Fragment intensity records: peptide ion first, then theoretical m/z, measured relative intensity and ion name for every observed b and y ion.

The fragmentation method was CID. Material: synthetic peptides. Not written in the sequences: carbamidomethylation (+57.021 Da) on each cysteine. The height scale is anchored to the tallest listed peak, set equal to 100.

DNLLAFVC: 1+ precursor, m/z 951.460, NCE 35
278.117 = 2% y2,
343.161 = 4% b3,
425.185 = 10% y3,
456.245 = 6% b4,
496.222 = 14% y4,
527.282 = 16% b5,
609.307 = 8% y5,
674.351 = 56% b6,
722.391 = 10% y6,
773.419 = 100% b7,
836.433 = 22% y7

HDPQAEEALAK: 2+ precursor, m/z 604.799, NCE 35
218.150 = 2% y2,
253.093 = 40% b2,
402.271 = 3% y4,
439.686 = 2% b8++,
478.756 = 3% y9++,
496.228 = 1% b9++,
531.314 = 3% y5,
536.269 = 5% y10++,
549.242 = 1% b5,
660.356 = 2% y6,
678.284 = 2% b6,
731.393 = 3% y7,
807.327 = 4% b7,
878.364 = 4% b8,
956.505 = 100% y9,
991.448 = 4% b9,
1062.485 = 5% b10,
1071.532 = 10% y10

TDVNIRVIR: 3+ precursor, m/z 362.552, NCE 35
217.082 = 12% b2,
328.732 = 3% y5++,
385.753 = 11% y6++,
435.288 = 100% y7++,
492.801 = 42% y8++

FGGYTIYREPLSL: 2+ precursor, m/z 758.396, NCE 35
219.134 = 3% y2,
262.119 = 3% b3,
332.218 = 2% y3,
425.182 = 4% b4,
429.271 = 25% y4,
526.230 = 5% b5,
544.264 = 2% b9++,
546.308 = 3% y9++,
558.313 = 12% y5,
592.790 = 17% b10++,
627.840 = 11% y10++,
639.314 = 14% b6,
649.332 = 60% b11++,
656.351 = 2% y11++,
684.862 = 24% y12++,
692.848 = 86% b12++,
714.414 = 39% y6,
802.377 = 8% b7,
877.478 = 100% y7,
958.478 = 34% b8,
990.562 = 31% y8,
1087.521 = 65% b9,
1091.609 = 35% y9,
1184.573 = 2% b10,
1254.673 = 2% y10,
1297.658 = 25% b11,
1311.694 = 1% y11

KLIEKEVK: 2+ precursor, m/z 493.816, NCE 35
147.113 = 4% y1,
242.186 = 6% b2,
246.181 = 45% y2,
355.270 = 5% b3,
375.224 = 5% y3,
420.763 = 4% b7++,
429.768 = 24% y7++,
484.313 = 100% b4,
503.319 = 9% y4,
612.408 = 5% b5,
632.361 = 12% y5,
741.451 = 42% b6,
745.445 = 42% y6,
840.519 = 24% b7,
858.529 = 56% y7

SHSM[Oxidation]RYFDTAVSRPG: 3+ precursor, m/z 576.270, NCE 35
173.092 = 3% y2,
225.098 = 30% b2,
258.150 = 2% y5++,
293.669 = 9% y6++,
308.137 = 2% b5++,
312.130 = 3% b3,
329.193 = 3% y3,
344.193 = 3% y7++,
389.669 = 6% b6++,
401.706 = 7% y8++,
416.225 = 28% y4,
459.166 = 5% b4,
463.203 = 22% b7++,
475.241 = 3% y9++,
515.294 = 50% y5,
520.716 = 35% b8++,
556.772 = 6% y10++,
586.331 = 20% y6,
606.759 = 30% b10++,
615.267 = 2% b5,
634.823 = 5% y11++,
656.293 = 20% b11++,
687.378 = 43% y7,
699.809 = 6% b12++,
708.340 = 49% y12++,
751.856 = 100% y13++,
777.860 = 10% b13++,
778.330 = 14% b6,
802.405 = 16% y8,
820.386 = 2% y14++,
925.398 = 5% b7,
949.474 = 3% y9,
1040.425 = 3% b8

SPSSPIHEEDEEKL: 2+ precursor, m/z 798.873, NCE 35
260.197 = 8% y2,
272.124 = 2% b3,
359.156 = 5% b4,
389.239 = 13% y3,
482.722 = 3% b9++,
514.730 = 5% y8++,
518.282 = 21% y4,
540.236 = 3% b10++,
569.293 = 9% b6,
571.272 = 2% y9++,
604.757 = 4% b11++,
619.799 = 19% y10++,
633.309 = 17% y5,
663.315 = 54% y11++,
669.278 = 17% b12++,
706.831 = 86% y12++,
733.326 = 60% b13++,
755.357 = 20% y13++,
762.352 = 20% y6,
835.394 = 15% b8,
891.394 = 20% y7,
964.437 = 19% b9,
1028.453 = 42% y8,
1079.464 = 54% b10,
1141.537 = 5% y9,
1208.507 = 52% b11,
1238.590 = 60% y10,
1325.622 = 22% y11,
1337.549 = 100% b12,
1412.654 = 8% y12